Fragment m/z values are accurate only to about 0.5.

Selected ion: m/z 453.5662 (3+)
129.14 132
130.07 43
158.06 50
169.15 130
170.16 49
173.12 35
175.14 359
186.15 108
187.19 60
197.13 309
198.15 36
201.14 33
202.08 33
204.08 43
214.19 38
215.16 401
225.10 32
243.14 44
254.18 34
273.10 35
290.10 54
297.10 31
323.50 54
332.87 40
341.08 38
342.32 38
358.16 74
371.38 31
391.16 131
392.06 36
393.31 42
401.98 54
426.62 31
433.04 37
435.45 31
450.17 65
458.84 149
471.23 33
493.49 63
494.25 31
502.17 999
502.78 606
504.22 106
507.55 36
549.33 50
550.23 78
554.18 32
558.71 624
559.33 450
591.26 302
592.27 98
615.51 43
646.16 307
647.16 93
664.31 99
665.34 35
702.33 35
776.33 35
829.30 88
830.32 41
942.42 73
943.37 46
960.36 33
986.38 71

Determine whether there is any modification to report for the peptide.
Yes. Reportable: carbamidomethylation on C9.

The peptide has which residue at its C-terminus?
Arginine (R)

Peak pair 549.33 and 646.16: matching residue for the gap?
The residue matching the gap of 96.83 is proline (P), residue mass 97.05.

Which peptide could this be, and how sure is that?
EIISNRPVC[Carbamidomethyl]DR [secure, 99%]

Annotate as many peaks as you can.
158.06 (y1-NH3), 175.14 (y1), 215.16 (a2), 225.10 (b2-H2O), 243.14 (b2), 273.10 (y2-NH3), 290.10 (y2), 450.17 (y3), 458.84 (y7²⁺), 502.17 (y8²⁺), 549.33 (y4), 558.71 (y9²⁺), 615.51 (y10²⁺), 646.16 (y5), 647.16 (y5 M+1)

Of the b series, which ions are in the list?
b2.

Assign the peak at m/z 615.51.
The signal at m/z 615.51 is annotated y10²⁺: the last 10 residues (IISNRPVCDR), charge 2+.

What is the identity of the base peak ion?
Assignment for m/z 502.17: y8²⁺, i.e. the last 8 residues (SNRPVCDR), charge 2+.